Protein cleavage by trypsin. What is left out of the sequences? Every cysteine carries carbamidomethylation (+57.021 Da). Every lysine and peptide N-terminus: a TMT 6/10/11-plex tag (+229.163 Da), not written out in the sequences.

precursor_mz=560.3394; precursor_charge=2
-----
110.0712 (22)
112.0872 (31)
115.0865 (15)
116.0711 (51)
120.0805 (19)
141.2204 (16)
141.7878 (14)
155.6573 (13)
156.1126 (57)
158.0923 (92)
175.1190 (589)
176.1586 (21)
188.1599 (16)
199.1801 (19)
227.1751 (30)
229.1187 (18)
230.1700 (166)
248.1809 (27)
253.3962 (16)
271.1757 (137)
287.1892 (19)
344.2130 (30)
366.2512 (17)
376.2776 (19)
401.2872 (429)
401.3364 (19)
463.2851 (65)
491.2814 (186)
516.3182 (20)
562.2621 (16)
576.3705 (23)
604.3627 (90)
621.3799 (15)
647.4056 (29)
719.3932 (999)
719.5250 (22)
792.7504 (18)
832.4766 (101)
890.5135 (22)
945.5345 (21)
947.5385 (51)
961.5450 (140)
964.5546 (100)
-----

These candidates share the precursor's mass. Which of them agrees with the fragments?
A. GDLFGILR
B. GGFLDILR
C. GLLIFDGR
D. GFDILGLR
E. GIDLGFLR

Result: B, GGFLDILR. Ion types: b and y; matched: 5 for A, 9 for B, 2 for C, 3 for D and 3 for E.

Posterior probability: 99%
Fragment ions: y1 +R 175.1190; y3 +IL 401.2872; y4 +D 516.3182; b1 +G 287.1892; b2 +G 344.2130; b3 +F 491.2814; b4 +L 604.3627; b5 +D 719.3932; b6 +I 832.4766; y1-NH3 158.0923; y2-NH3 271.1757; a3 463.2851; a4 576.3705; internal-IL-CO 199.1801; internal-IL 227.1751; internal-LD 229.1187; immonium R-NH3 112.0872; immonium F 120.0805; whole tag 230.1700